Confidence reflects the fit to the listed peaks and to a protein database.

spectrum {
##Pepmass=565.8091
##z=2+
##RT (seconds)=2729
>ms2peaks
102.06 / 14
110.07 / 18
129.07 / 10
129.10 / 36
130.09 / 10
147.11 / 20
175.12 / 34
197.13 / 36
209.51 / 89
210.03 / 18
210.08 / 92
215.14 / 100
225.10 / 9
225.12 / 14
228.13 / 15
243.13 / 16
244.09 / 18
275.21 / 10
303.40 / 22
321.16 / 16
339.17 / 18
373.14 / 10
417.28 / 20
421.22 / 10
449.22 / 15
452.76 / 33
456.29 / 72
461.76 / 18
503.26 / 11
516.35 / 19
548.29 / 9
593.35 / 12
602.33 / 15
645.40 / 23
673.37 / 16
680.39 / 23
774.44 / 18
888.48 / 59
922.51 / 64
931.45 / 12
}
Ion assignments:
  102.06 a1
  129.10 y1-H2O
  130.09 y1-NH3
  147.11 y1
  215.14 a2
  225.12 b2-H2O
  243.13 b2
  275.21 y2
  339.17 b3-H2O
  373.14 int NEE
  417.28 y4
  516.35 y5
  645.40 y6
  774.44 y7
  888.48 y8
Interpretation: EINEEVAAKK
Assignment confidence: confident, 99%
Modified residues: none | Chemical formula: C48H83N13O18 | Calculated monoisotopic mass: 1129.5979 Da | Matched intensity: 36% | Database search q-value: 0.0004 | Neutral mass: 1129.604 Da

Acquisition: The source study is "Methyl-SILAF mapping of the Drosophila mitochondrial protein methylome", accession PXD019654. Sample species: Drosophila melanogaster. The peptides come from proteins digested with trypsin. How were the ions fragmented? By HCD.